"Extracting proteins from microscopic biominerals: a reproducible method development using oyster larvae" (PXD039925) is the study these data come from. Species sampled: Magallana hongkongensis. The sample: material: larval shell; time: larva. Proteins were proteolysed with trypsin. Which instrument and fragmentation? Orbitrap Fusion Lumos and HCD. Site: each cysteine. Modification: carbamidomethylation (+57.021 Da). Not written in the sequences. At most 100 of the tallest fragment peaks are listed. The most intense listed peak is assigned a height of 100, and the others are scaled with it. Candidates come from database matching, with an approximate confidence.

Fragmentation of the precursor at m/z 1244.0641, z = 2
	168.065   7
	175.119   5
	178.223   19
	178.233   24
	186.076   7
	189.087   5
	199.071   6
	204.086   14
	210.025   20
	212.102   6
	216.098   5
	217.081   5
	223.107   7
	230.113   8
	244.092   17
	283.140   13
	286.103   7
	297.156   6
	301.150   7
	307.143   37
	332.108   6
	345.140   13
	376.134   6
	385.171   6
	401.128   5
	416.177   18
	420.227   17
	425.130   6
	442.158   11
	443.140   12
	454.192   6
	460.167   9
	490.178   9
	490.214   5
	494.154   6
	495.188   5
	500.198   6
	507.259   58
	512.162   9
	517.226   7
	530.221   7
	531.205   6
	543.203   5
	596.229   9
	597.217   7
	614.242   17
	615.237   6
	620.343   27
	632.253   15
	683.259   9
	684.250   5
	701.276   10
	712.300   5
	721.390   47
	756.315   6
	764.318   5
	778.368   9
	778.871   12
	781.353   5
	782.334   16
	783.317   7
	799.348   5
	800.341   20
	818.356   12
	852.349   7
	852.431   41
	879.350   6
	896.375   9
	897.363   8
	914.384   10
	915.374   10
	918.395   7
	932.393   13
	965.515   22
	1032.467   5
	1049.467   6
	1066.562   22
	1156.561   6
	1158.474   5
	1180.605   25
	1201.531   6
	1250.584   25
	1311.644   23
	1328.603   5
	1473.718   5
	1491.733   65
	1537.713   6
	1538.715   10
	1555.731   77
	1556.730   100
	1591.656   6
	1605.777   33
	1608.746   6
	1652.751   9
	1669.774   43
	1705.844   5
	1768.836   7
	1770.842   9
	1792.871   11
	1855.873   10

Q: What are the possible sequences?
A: ATQDN(+0.98)TSVNPM(+15.99)MNTLMTLSLCK [fairly confident]

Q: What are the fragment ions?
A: 189.087 [TS internal], 199.071 [N(+0.98)T-H2O internal], 212.102 [NP internal], 216.098 [NT internal], 217.081 [N(+0.98)T internal], 230.113 [TQ internal], 244.092 [QD internal], 283.140 [b_3-H2O], 301.150 [b_3], 307.143 [y_2], 332.108 [DN(+0.98)T internal], 345.140 [TQD internal], 376.134 [PM(+15.99)M internal], 416.177 [b_4], 420.227 [y_3], 460.167 [TQDN(+0.98) internal], 490.178 [NPM(+15.99)M internal], 507.259 [y_4], 531.205 [b_5], 614.242 [b_6-H2O], 620.343 [y_5], 632.253 [b_6], 701.276 [b_7-H2O], 721.390 [y_6], 778.368 [y_13^2], 778.871 [y_13^2 M+1], 800.341 [b_8-H2O], 818.356 [b_8], 852.431 [y_7], 914.384 [b_9-H2O], 915.374 [b_9-NH3], 932.393 [b_9], 965.515 [y_8], 1066.562 [y_9], 1158.474 [b_11-H2O], 1180.605 [y_10], 1311.644 [y_11], 1491.733 [y_13-CH4SO], 1537.713 [y_13-H2O], 1538.715 [y_13-NH3], 1555.731 [y_13], 1556.730 [y_13 M+1], 1605.777 [y_14-CH4SO], 1652.751 [y_14-NH3], 1669.774 [y_14], 1768.836 [y_15], 1855.873 [y_16]